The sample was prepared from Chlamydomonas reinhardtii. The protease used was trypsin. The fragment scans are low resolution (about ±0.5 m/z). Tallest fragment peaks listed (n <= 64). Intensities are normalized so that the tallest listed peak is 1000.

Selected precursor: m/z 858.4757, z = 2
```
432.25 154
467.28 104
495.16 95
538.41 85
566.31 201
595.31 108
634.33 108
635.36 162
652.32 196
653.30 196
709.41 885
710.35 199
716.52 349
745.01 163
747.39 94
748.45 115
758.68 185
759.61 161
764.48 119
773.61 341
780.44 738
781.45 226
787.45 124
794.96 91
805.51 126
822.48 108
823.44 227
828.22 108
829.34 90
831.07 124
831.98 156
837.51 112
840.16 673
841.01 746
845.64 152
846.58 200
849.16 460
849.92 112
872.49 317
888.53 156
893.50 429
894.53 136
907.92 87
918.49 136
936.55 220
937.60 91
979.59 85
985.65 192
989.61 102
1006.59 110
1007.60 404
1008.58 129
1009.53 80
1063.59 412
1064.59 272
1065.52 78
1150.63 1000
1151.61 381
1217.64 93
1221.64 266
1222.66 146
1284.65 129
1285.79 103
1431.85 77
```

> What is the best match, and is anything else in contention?
AVGGPLASGLLAGGYGSLR - very high

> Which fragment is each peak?
ion	m/z
y4	432.25
a6	467.28
a7	538.41
b7	566.31
y5	595.31
y6-H2O	634.33
b8-H2O	635.36
y6	652.32
b8	653.30
y7	709.41
y15 2+	716.52
y16 2+	745.01
y17 2+	773.61
y8	780.44
y8 isotope	781.45
b10-H2O	805.51
b10	823.44
p-H2O 2+	849.16
y9	893.50
y9 isotope	894.53
b11-H2O	918.49
b11	936.55
b11 isotope	937.60
a12	979.59
b12-H2O	989.61
y10	1006.59
b12	1007.60
b12 isotope	1008.58
y11	1063.59
y12	1150.63
y12 isotope	1151.61
y13	1221.64
y13 isotope	1222.66
b15	1284.65
b15 isotope	1285.79
y15	1431.85

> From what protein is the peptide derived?
Uncharacterized protein (CHLRE_03g148300v5, A0A2K3DVI2), residues 384 to 402.

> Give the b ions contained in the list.
b7, b8, b10, b11, b12 and b15.

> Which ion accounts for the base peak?
At m/z 1150.63: y12, corresponding to the last 12 residues (SGLLAGGYGSLR), charge 1+.

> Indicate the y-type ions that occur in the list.
y4, y5, y6, y7, y8, y9, y10, y11, y12, y13, y15, y16 and y17.